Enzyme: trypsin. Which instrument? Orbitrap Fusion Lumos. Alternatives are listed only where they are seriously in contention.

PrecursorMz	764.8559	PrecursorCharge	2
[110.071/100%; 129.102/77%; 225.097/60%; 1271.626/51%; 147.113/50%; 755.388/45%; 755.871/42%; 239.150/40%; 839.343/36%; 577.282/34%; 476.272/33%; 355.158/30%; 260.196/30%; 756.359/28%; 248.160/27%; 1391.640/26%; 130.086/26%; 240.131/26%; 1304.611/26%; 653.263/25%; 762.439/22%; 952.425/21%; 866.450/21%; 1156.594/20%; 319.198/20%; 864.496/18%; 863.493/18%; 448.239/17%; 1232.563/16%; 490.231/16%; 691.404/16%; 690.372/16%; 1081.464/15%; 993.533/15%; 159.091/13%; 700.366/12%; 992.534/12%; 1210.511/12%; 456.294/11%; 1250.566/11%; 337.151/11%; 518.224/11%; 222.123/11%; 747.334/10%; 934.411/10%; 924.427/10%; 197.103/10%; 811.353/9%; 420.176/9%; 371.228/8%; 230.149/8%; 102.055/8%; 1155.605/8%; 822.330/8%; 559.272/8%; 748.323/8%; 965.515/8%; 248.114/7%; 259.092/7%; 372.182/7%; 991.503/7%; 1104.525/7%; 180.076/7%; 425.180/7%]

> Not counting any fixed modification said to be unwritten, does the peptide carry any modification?
No, none.

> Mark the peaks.
147.113 -> y1; 248.160 -> y2; 319.198 -> y3; 448.239 -> y4; 577.282 -> y5; 690.372 -> y6; 1104.525 -> y9; 1304.611 -> y11; 1391.640 -> y12; 225.097 -> b2; 425.180 -> b4; 653.263 -> b6; 839.343 -> b7; 420.176 -> b7++; 952.425 -> b8; 1081.464 -> b9; 1210.511 -> b10; 129.102 -> y1-H2O; 130.086 -> y1-NH3; 230.149 -> y2-H2O; 559.272 -> y5-H2O; 934.411 -> b8-H2O; 197.103 -> a2; 811.353 -> a7; 924.427 -> a8; 259.092 -> int. EE; 102.055 -> imm. E; 110.071 -> imm. H; 159.091 -> imm. W

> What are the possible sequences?
HSAENNWIEEATK
Confidence in the match: 99%